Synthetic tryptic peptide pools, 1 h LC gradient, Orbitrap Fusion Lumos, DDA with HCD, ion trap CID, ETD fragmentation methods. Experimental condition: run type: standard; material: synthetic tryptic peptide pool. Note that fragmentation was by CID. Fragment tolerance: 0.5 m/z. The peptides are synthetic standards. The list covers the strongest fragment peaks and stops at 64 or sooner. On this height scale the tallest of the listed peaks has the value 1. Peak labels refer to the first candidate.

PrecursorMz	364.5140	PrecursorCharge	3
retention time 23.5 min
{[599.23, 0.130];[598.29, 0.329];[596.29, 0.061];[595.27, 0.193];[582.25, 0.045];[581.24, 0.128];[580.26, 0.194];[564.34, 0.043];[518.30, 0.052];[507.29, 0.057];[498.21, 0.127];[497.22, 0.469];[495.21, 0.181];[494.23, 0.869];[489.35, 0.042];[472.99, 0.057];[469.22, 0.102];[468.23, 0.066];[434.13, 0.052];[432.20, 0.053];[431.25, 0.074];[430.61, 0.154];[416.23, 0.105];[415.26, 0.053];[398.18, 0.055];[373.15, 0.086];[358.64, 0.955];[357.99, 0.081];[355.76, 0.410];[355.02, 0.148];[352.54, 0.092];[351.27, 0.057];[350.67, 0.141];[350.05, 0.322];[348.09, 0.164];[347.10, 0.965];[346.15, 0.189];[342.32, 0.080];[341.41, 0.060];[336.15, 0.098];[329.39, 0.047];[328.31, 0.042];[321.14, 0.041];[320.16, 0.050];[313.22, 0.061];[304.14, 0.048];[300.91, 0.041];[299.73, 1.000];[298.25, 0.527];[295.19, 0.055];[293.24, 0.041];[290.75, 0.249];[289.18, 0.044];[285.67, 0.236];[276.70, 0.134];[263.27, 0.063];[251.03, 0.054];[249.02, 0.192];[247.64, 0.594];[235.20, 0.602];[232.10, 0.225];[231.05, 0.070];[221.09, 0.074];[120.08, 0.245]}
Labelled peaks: 120.08: Imm-F, 232.10: y2, 235.20: b2, 247.64: y4++, 249.02: b4++, 290.75: b5-H2O++, 298.25: y5++, 299.73: b5++, 347.10: y3, 358.64: prec-H2O+++, 373.15: b6++, 398.18: b3, 430.61: b7++, 494.23: y4, 495.21: y4 iso1, 497.22: b4, 498.21: b4 iso1, 580.26: b5-H2O, 595.27: y5, 596.29: y5 iso1, 598.29: b5, 599.23: b5 iso1
Call: PHYVTFDGR
Certainty: 99%
PTMs: none
Monoisotopic mass: 1090.5196 Da
Precursor mass error: +0.5 ppm
Intensity explained: 68%
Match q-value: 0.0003
Peptide ends: one end was not made by the enzyme
Order not shown by the fragments: P1-H2, G8-R9